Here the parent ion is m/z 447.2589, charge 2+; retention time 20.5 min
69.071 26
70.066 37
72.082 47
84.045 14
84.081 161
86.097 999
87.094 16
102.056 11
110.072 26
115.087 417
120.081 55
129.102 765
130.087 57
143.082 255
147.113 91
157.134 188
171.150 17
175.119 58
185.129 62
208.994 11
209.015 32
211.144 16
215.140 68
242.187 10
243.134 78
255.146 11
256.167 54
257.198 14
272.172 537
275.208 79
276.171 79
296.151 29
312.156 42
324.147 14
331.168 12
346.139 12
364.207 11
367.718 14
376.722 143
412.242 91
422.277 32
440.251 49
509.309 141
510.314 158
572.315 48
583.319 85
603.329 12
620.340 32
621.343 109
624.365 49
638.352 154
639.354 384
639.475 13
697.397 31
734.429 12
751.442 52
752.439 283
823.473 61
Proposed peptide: AAIESFKK (near certain)
Monoisotopic mass: 892.5018 Da
Error: +1.6 ppm
Intensity explained: 53%
Bonds covered: 6 of 7
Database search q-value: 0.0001
Neutral mass: 892.503 Da
Order taken from the database: none
Peaks accounted for:
- 147.113: y1
- 275.208: y2
- 422.277: y3
- 509.309: y4
- 638.352: y5
- 751.442: y6
- 143.082: b2
- 256.167: b3
- 129.102: y1-H2O
- 130.087: y1-NH3
- 257.198: y2-H2O
- 620.340: y5-H2O
- 115.087: a2
- 84.045: imm E-H2O
- 84.081: imm K-NH3
- 86.097: imm L/I
- 102.056: imm E
- 120.081: imm F

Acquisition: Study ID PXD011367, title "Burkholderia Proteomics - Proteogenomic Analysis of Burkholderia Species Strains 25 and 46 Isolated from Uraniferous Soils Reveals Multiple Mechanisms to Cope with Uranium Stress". Species of origin: Burkholderia sp. H5.7(2011). Experimental condition: strain: SRS-46; genome: SAMN08567954; material: cells; treatment: untreated (no uranium); dose: 0 µM uranium; time: 1 day; medium: 4 M medium with 0.04% yeast extract. enzyme=trypsin. Source instrument: Q Exactive.